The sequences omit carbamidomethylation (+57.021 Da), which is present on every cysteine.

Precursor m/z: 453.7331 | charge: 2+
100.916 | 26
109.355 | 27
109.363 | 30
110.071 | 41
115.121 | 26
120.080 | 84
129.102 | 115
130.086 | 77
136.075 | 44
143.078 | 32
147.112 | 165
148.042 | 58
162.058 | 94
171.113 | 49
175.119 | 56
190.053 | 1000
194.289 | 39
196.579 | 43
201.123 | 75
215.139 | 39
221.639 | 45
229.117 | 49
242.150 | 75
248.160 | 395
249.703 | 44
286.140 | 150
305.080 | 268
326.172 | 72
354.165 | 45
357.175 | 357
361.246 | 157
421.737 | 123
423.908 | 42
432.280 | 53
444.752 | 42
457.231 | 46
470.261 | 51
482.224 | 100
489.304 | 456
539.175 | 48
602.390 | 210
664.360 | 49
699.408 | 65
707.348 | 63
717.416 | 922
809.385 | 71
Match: (+42.01)-M(+15.99)DLGAITK, 99%
Monoisotopic mass: 905.4528 Da
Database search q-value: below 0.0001
Species: Homo sapiens
Residues whose order the peaks leave open: none
Assigned peaks:
y1-H2O	129.102
y1-NH3	130.086
y1	147.112
a1	162.058
int. LG	171.113
b1	190.053
int. DL-CO	201.123
int. IT	215.139
int. DL	229.117
int. LGA	242.150
y2	248.160
int. DLG	286.140
b2	305.080
b3-CH4SO	354.165
int. DLGA	357.175
y3	361.246
p-CH4SO^2	421.737
y4	432.280
b5-CH4SO	482.224
y5	489.304
y6	602.390
y7-H2O	699.408
y7	717.416

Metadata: Organism of origin: Homo sapiens. Proteins were proteolysed with trypsin. Fragmentation by HCD; spectra measured on Q Exactive Plus.